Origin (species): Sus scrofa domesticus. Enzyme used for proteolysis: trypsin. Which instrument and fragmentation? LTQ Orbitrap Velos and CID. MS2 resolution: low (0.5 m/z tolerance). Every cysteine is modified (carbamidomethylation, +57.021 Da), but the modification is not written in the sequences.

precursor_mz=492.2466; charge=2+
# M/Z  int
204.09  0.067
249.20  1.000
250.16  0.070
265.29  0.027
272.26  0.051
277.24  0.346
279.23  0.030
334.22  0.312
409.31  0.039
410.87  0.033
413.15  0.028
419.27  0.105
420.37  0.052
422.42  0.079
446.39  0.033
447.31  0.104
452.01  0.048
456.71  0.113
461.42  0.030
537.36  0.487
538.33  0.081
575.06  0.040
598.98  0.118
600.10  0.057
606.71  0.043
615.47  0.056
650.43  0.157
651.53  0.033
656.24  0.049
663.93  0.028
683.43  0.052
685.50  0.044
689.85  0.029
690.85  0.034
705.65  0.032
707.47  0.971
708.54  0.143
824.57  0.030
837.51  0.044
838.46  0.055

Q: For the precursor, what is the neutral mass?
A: 982.479 Da [(m/z − 1.00728) × 2].

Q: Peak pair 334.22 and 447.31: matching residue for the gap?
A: Gap: 113.09 | Match: leucine or isoleucine (L/I) | Residue mass: 113.08

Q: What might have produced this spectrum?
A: M[+31.9898]LGIDFQK (90%)

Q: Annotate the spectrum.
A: {"a2": 249.20, "b2": 277.24, "b3": 334.22, "y7^2": 410.87, "a4": 419.27, "y3": 422.42, "b4": 447.31, "y4": 537.36, "y4+i": 538.33, "y5": 650.43, "y5+i": 651.53, "y6": 707.47, "y6+i": 708.54, "b7": 837.51}

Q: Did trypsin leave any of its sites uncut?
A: No missed cleavages.

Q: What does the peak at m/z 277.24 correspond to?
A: It is b2 at m/z 277.24: the first 2 residues (ML), charge 1+.